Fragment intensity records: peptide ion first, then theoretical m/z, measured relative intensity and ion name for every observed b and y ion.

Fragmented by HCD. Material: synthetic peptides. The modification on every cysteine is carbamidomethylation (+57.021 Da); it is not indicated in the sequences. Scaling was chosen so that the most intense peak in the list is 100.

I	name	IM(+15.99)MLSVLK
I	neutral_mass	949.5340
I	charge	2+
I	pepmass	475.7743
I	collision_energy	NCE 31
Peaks
147.113 | 41 <y1>
260.197 | 29 <y2>
261.127 | 51 <b2>
359.265 | 13 <y3>
392.167 | 20 <b3>
419.232 | 10 <y7++>
446.297 | 25 <y4>
505.251 | 7 <b4>
559.381 | 19 <y5>
592.283 | 8 <b5>
690.422 | 100 <y6>
691.352 | 3 <b6>
837.457 | 58 <y7>

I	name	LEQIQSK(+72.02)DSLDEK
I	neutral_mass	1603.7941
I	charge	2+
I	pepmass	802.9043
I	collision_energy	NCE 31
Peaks
147.113 | 18 <y1>
243.134 | 45 <b2>
276.155 | 30 <y2>
371.193 | 100 <b3>
391.182 | 12 <y3>
484.277 | 9 <b4>
497.240 | 3 <y8++>
504.266 | 8 <y4>
561.270 | 2 <y9++>
591.298 | 26 <y5>
612.335 | 1 <b5>
665.330 | 1 <b11++>
681.841 | 1 <y11++>
699.367 | 2 <b6>
706.325 | 23 <y6>
729.852 | 1 <b12++>
899.483 | 1 <b7>
906.441 | 13 <y7>
993.474 | 52 <y8>
1121.532 | 34 <y9>
1234.616 | 22 <y10>
1362.675 | 8 <y11>

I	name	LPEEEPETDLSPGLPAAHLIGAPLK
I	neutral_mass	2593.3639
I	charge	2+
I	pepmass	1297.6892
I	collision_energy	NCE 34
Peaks
147.113 | 24 <y1>
340.187 | 18 <b3>
357.250 | 25 <y3>
485.308 | 17 <y5>
598.272 | 26 <b5>
598.392 | 27 <y6>
1087.662 | 26 <y11>
1354.821 | 100 <y14>
1441.853 | 20 <y15>

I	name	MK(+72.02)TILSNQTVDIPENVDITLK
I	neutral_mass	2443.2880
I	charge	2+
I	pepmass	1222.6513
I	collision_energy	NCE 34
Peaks
147.113 | 7 <y1>
260.197 | 6 <y2>
332.164 | 42 <b2>
361.245 | 18 <y3>
433.212 | 50 <b3>
474.329 | 13 <y4>
546.296 | 15 <b4>
589.356 | 17 <y5>
659.380 | 5 <b5>
688.424 | 10 <y6>
802.467 | 9 <y7>
988.513 | 3 <b8>
1028.562 | 100 <y9>
1141.646 | 21 <y10>
1256.673 | 20 <y11>
1355.742 | 8 <y12>
1456.789 | 12 <y13>
1698.891 | 5 <y15>
1785.923 | 8 <y16>

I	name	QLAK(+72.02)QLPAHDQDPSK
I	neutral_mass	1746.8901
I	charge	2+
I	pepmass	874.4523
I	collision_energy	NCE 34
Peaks
147.113 | 32 <y1>
234.145 | 19 <y2>
242.150 | 44 <b2>
313.187 | 63 <b3>
331.198 | 100 <y3>
446.225 | 10 <y4>
513.303 | 22 <b4>
574.283 | 18 <y5>
641.362 | 7 <b5>
689.310 | 20 <y6>
826.369 | 20 <y7>
897.406 | 7 <y8>
994.459 | 100 <y9>
1107.543 | 24 <y10>

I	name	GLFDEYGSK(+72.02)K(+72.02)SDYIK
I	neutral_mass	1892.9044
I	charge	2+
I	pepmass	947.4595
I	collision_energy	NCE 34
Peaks
147.113 | 39 <y1>
171.113 | 35 <b2>
260.197 | 23 <y2>
318.181 | 11 <b3>
423.260 | 29 <y3>
433.208 | 14 <b4>
538.287 | 19 <y4>
562.251 | 6 <b5>
625.319 | 64 <y5>
666.838 | 4 <y10++>
725.314 | 2 <b6>
825.435 | 50 <y6>
1025.551 | 26 <y7>
1112.583 | 29 <y8>
1169.605 | 100 <y9>
1332.668 | 49 <y10>
1461.711 | 15 <y11>
1576.738 | 13 <y12>
1723.806 | 4 <y13>